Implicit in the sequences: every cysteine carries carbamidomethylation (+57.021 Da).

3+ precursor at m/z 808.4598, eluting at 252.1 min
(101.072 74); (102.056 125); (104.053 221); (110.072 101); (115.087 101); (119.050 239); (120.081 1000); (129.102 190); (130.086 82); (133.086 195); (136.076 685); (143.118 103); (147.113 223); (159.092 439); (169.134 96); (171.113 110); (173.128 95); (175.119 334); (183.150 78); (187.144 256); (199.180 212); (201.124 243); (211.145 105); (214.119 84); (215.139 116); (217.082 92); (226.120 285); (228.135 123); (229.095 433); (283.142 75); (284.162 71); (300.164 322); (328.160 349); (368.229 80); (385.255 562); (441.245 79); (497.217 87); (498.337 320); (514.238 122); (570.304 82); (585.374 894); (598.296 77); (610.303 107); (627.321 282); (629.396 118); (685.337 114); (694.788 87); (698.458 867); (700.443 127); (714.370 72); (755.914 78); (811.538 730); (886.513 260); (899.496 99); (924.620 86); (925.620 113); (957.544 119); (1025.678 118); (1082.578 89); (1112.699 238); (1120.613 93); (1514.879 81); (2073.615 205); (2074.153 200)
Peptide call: GGNVWLSPVGCALSTLLISIPLR, 99%
PTMs: only the fixed ones; Chemical formula: C110H183N29O30S; Precursor mass error: +7.0 ppm; Cleavages seen: 14 of 22; Source protein: Biotin--protein ligase (HLCS, P50747); Residues: 509-531; Measured neutral mass: 2422.358 Da; Order taken from the database: G1-N3, P8-L13, P21-L22
Peak identities: Imm-W = 159.09, internal LS-CO = 173.13, y1 = 175.12, internal IP-CO = 183.15, internal TL-CO = 187.14, internal LS = 201.12, internal IP = 211.15, internal NV = 214.12, internal TL = 215.14, b3 = 229.10, internal SPV = 284.16, a4 = 300.16, b4 = 328.16, y3-NH3 = 368.23, y3 = 385.26, b5-NH3 = 497.22, y4 = 498.34, b5 = 514.24, y5 = 585.37, b6-NH3 = 610.30, b6 = 627.32, y6 = 698.46, b7 = 714.37, y7 = 811.54, y8 = 924.62, y9 = 1025.68, y10 = 1112.70

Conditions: Sample organism: Homo sapiens. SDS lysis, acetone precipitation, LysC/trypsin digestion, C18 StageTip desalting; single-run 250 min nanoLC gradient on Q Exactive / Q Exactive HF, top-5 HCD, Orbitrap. Experimental condition: material: cell line; strain: TOV112D. Enzymatic digestion was performed using trypsin. Ion dissociation was performed by HCD.